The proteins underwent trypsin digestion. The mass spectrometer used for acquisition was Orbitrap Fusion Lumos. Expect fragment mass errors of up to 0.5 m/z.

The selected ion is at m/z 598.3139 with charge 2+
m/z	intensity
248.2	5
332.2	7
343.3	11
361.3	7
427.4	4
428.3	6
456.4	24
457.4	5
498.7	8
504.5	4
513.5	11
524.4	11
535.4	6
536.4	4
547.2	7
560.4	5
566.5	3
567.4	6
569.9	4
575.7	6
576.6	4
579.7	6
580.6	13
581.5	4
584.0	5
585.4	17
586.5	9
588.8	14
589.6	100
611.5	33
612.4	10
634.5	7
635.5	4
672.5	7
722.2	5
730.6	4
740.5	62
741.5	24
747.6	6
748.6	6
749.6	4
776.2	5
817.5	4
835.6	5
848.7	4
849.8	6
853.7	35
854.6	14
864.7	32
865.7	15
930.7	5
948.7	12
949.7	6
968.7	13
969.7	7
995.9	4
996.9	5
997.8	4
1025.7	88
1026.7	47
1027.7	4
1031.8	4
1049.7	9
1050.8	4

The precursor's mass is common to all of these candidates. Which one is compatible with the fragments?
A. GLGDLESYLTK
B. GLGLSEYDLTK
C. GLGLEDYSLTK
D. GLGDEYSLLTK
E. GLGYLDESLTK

A (GLGDLESYLTK).

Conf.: 0.99
Fragment assignments: y2 at 248.2; y3 at 361.3; y4 at 524.4; y5 at 611.5; y6 at 740.5; y7 at 853.7; y7^2 at 427.4; y8 at 968.7; y9 at 1025.7; y9^2 at 513.5; b4 at 343.3; b5 at 456.4; b6 at 585.4; b7 at 672.5; b9 at 948.7; b10 at 1049.7; b6-H2O at 567.4; b8-H2O at 817.5; precursor-H2O^2 at 589.6; b5 13C at 457.4; y5 13C at 612.4; y6 13C at 741.5; y7 13C at 854.6; b9 13C at 949.7; y8 13C at 969.7; y9 13C at 1026.7; b10 13C at 1050.8